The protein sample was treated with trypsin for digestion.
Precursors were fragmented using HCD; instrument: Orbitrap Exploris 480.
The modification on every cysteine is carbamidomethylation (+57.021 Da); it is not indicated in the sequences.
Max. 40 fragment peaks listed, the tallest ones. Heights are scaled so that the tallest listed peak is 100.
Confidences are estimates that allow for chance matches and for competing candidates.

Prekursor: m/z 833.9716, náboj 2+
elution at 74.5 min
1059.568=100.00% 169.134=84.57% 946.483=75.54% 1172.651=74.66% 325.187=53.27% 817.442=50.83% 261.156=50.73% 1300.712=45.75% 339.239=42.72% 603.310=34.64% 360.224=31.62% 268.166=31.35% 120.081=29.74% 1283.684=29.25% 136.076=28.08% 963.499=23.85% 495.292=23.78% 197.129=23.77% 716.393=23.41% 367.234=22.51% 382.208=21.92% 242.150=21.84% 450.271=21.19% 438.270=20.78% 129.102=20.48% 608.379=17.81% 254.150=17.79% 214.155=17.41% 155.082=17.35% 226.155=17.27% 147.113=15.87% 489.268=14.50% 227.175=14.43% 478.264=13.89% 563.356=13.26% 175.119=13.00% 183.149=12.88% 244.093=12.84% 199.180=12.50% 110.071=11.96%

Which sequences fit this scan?
LGPVQLLETLNEVGGK
Confidence: 0.99

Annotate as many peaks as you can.
- 1059.568: y10
- 169.134: internal-PV-CO
- 946.483: y9
- 1172.651: y11
- 325.187: internal-PVQ
- 817.442: y8
- 261.156: y3
- 1300.712: y12
- 339.239: a4
- 603.310: y6
- 360.224: y4
- 268.166: b3
- 1283.684: y12-NH3
- 495.292: b5
- 197.129: internal-PV
- 716.393: y7
- 367.234: b4
- 382.208: internal-GPVQ
- 242.150: internal-QL
- 438.270: internal-PVQL
- 129.102: y1-H2O
- 608.379: b6
- 254.150: internal-GPV
- 214.155: internal-QL-CO
- 155.082: internal-GP
- 147.113: y1
- 489.268: y5
- 227.175: internal-LL
- 478.264: b5-NH3
- 244.093: internal-NE
- 199.180: internal-LL-CO

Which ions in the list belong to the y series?
y1, y3, y4, y5, y6, y7, y8, y9, y10, y11 and y12.

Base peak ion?
mz=1059.568; ion=y10; description=the last 10 residues (LETLNEVGGK), charge 1+